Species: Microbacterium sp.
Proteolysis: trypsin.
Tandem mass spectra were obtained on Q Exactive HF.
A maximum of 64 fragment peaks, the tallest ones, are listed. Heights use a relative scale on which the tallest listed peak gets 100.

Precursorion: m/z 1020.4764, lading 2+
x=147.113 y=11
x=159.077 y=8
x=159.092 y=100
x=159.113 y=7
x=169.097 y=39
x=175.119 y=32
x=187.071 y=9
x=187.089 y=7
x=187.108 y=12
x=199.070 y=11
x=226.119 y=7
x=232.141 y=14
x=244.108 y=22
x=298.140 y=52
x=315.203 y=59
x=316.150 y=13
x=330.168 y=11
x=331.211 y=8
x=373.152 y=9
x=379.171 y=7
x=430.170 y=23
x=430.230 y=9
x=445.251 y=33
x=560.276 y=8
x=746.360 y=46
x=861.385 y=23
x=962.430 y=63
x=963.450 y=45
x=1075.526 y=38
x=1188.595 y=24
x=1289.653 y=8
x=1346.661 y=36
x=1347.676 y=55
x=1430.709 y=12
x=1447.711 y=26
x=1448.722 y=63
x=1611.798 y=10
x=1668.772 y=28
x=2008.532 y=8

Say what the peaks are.
175.12  y1+ +R
232.14  y2+ +G
331.21  y3+ +V
445.25  y4+ +N
560.28  y5+ +D
746.36  y6+ +W
861.39  y7+ +D
962.43  y8+ +T
1075.53  y9+ +I
1188.60  y10+ +L
1289.65  y11+ +T
1346.66  y12+ +G
1447.71  y13+ +T
187.07  b2+ +GE
373.15  b3+ +W
430.17  b4+ +G
1430.71  y13-NH3+
159.08  a2+
244.11  internal WG
330.17  internal ITD
159.09  imm. W
1347.68  y12+ 13C

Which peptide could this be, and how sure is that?
GEWGYTGTLITDWDNVGR [confident]

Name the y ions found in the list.
y1, y2, y3, y4, y5, y6, y7, y8, y9, y10, y11, y12 and y13.

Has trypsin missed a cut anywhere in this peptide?
The peptide contains none.

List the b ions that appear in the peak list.
b2, b3 and b4.